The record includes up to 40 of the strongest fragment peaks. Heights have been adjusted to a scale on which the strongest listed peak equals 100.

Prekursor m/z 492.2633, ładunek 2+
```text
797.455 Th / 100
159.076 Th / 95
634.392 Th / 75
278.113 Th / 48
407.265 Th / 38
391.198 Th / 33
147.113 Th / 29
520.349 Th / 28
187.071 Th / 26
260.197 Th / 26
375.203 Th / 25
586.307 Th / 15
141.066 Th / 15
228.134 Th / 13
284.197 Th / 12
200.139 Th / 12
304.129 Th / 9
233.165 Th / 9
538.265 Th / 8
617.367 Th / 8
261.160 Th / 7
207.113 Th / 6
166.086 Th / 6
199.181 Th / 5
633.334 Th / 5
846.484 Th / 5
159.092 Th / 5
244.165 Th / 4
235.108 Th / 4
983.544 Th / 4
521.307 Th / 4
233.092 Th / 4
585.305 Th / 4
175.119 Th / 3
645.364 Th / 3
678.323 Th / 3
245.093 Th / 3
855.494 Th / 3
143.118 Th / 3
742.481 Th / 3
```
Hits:
#1 DAYNIFLK: 99%
Modifications: none; Chemical formula: C47H70N10O13; Share of listed intensity explained: 83%; Cleavages seen: 6 of 7; From protein: Leucine-rich PPR motif-containing protein, mitochondrial (Lrpprc, Q6PB66); Position in protein: 1049-1056; Organism: Mus musculus; Observed mass: 982.512 Da; Order taken from the database: D1-A2
Peak identities:
- y_1, 147.113
- a_2, 159.076
- b_2, 187.071
- internal-NI-CO, 200.139
- internal-AY-CO, 207.113
- internal-NI, 228.134
- internal-IF-CO, 233.165
- internal-AY, 235.108
- y_2, 260.197
- internal-IF, 261.160
- internal-YN, 278.113
- internal-NIF, 375.203
- internal-YNI, 391.198
- y_3, 407.265
- y_4, 520.349
- internal-YNIF, 538.265
- y_5-NH3, 617.367
- y_5, 634.392
- y_6, 797.455

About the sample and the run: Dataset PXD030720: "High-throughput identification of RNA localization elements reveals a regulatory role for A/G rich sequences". The sample derives from Mus musculus. Experimental condition: material: RNA pull-down eluate from differentiated neuronal cell lysate; extract: desthiobiotinylated RNA affinity purification. Proteolytic enzyme: trypsin. Which instrument? Q Exactive HF. Multiply charged fragments may be listed at their singly charged m/z, since the data were charge-deconvoluted.